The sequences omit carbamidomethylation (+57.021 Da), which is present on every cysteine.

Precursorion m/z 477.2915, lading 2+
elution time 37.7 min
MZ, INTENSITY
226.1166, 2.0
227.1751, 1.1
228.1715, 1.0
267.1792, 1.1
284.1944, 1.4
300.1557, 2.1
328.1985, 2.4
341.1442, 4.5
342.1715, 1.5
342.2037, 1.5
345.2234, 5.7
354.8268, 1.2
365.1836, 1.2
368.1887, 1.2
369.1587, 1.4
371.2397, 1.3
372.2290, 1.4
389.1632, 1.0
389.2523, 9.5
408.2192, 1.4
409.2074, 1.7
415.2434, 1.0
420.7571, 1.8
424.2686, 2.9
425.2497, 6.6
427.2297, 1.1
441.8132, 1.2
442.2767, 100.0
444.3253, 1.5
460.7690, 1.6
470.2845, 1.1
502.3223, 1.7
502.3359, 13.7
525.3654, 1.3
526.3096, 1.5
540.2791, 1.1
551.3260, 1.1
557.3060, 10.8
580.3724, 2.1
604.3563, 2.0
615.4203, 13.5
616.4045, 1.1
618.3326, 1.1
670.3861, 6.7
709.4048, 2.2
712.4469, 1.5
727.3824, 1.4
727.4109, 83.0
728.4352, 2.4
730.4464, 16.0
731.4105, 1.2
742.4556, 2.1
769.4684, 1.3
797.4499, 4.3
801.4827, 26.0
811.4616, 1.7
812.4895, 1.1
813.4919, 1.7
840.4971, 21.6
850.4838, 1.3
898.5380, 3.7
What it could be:
#1 ILGLDPGLR (near certain, 99%)
Elemental formula: C43H76N12O12
Backbone bonds with an ion: 6 of 8
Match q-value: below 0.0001
From protein: Crossover junction endodeoxyribonuclease RuvC (ruvC, Q9A3G6)
Residues: 11-19
Measured neutral mass: 952.568 Da
Peak labels: 227.1751 = b2 | 284.1944 = b3 | 328.1985 = y3-NH3 | 345.2234 = y3 | 420.7571 = y8 2+ | 424.2686 = y4-H2O | 425.2497 = y4-NH3 | 442.2767 = y4 | 540.2791 = y5-NH3 | 557.3060 = y5 | 670.3861 = y6 | 709.4048 = y7-H2O | 727.4109 = y7 | 840.4971 = y8
Probably mixed in: GPADLLTLR (2+, m/z 478.28): 226.1166 = b3 | 341.1442 = b4 | 389.2523 = y3 | 502.3359 = y4 | 615.4203 = y5 | 730.4464 = y6 | 801.4827 = y7 | 898.5380 = y8

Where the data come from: Taxonomy: Caulobacter vibrioides NA1000. The digestion used trypsin. Run on timsTOF Pro.